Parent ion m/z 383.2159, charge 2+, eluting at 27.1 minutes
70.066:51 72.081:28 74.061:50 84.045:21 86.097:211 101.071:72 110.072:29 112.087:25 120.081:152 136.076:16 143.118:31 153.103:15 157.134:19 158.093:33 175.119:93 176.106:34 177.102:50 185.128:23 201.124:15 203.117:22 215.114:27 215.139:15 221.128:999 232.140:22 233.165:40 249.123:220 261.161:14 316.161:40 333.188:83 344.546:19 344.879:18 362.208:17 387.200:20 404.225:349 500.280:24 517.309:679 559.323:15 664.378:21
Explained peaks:
175.119,y1 +R
232.140,y2 +G
333.188,y3 +T
404.225,y4 +A
517.309,y5 +L
664.378,y6 +F
249.123,b2 +TF
362.208,b3 +L
158.093,y1-NH3
215.114,y2-NH3
316.161,y3-NH3
387.200,y4-NH3
500.280,y5-NH3
74.061,a1
221.128,a2
157.134,LA-CO internal
185.128,LA internal
233.165,FL-CO internal
261.161,FL internal
86.097,imm. L/I
112.087,imm. R-NH3
120.081,imm. F
Suggested sequence: TFLATGR, high
Molecular formula: C34H56N10O10; Monoisotopic mass: 764.4181 Da; Precursor error: -1.1 ppm; Bonds covered: 6 of 6; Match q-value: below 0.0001; Protein match: Leucine-binding protein domain-containing protein (FRAAL3824, Q0RJ46); Residues: 349-355; Taxon: Frankia alni; Neutral mass: 764.417 Da

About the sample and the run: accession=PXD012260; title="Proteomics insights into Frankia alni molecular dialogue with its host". The material is from Frankia alni ACN14a. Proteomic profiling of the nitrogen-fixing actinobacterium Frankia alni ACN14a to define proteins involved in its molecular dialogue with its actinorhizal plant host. Experimental condition: strain: ACN14a. Enzymatic digestion was performed using trypsin. MS/MS acquired on Q Exactive.